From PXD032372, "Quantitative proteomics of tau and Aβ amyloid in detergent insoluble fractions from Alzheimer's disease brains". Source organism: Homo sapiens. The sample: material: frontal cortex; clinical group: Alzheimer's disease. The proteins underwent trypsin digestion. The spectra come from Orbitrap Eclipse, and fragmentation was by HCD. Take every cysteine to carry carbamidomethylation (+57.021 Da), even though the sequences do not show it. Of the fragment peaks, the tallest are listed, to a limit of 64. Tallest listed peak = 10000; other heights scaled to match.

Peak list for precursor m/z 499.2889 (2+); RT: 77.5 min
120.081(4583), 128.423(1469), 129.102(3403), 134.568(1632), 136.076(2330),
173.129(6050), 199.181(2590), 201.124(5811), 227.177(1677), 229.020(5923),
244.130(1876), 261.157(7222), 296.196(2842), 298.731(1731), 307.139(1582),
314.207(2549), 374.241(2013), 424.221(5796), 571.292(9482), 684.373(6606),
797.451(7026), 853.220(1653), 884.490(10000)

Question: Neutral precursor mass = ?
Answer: That works out to 996.563 Da: (m/z − 1.00728) × 2.

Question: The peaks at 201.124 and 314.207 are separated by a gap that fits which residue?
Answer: The two peaks differ by 113.083; this matches leucine or isoleucine (L/I), residue mass 113.084.

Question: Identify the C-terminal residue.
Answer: Lysine (K).

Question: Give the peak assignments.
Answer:
* 120.081 = Imm-F
* 129.102 = y1-H2O+
* 136.076 = Imm-Y
* 173.129 = a2+
* 199.181 = int LL-CO
* 201.124 = b2+
* 227.177 = int LL
* 244.130 = y2-NH3+
* 261.157 = y2+
* 296.196 = b3-H2O+
* 314.207 = b3+
* 424.221 = y3+
* 571.292 = y4+
* 684.373 = y5+
* 797.451 = y6+
* 884.490 = y7+

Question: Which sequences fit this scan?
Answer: ISLLFYNK
Chance of being right: 0.99
Other contenders: nothing close

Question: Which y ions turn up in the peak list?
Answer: y2, y3, y4, y5, y6 and y7.

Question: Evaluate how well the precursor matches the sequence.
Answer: theoretical_mz=499.2895; error=-1.2 ppm.

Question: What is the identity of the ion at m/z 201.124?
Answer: m/z 201.124 is b2+: the first 2 residues (IS), charge 1+.

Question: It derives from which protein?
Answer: Adenylate cyclase type 2 (ADCY2, Q08462), residues 579 to 586.